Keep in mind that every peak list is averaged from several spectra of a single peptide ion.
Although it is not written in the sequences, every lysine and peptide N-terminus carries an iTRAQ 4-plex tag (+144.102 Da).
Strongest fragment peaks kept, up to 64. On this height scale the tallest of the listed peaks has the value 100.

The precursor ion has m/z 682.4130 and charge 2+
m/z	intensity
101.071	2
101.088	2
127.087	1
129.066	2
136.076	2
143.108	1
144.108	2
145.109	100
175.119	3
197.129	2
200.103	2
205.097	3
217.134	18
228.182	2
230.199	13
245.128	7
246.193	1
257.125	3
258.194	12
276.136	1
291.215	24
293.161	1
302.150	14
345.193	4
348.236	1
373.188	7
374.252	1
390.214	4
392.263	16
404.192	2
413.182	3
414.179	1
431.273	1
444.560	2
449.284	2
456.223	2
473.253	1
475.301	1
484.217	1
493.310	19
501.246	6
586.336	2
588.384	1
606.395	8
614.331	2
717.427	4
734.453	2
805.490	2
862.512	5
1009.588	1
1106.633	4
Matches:
1. IPFGAQITTK, probability 0.99
Mods: only the fixed ones; Chemical formula: C58[13C]6H106N14[15N]2O16; Calculated monoisotopic mass: 1362.8115 Da; Intensity explained: 77%; Bond coverage: 9 of 9; Species: Arabidopsis thaliana; Order not shown by the fragments: none
Peaks accounted for:
101.071	2	imm(Q)
101.088	2	unknown
127.087	1	unknown
129.066	2	unknown
136.076	2	unknown
143.108	1	unknown
144.108	2	unknown
145.109	100	tag ion
175.119	3	unknown
197.129	2	unknown
200.103	2	unknown
205.097	3	unknown
217.134	18	unknown
228.182	2	unknown
230.199	13	a(1)
245.128	7	unknown
246.193	1	unknown
257.125	3	GAQ internal
258.194	12	b(1)
276.136	1	FGA internal
291.215	24	y(1)
293.161	1	unknown
302.150	14	PFG internal
345.193	4	unknown
348.236	1	unknown
373.188	7	PFGA internal
374.252	1	y(2)-H2O
390.214	4	unknown
392.263	16	y(2)
404.192	2	FGAQ internal
413.182	3	unknown
414.179	1	unknown
431.273	1	unknown
444.560	2	unknown
449.284	2	unknown
456.223	2	unknown
473.253	1	unknown
475.301	1	y(3)-H2O
484.217	1	unknown
493.310	19	y(3)
501.246	6	PFGAQ internal
586.336	2	unknown
588.384	1	y(4)-H2O
606.395	8	y(4)
614.331	2	PFGAQI internal
717.427	4	y(5)-NH3
734.453	2	y(5)
805.490	2	y(6)
862.512	5	y(7)
1009.588	1	y(8)
1106.633	4	y(9)

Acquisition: Species: Arabidopsis thaliana. The experiment used HCD for fragmentation.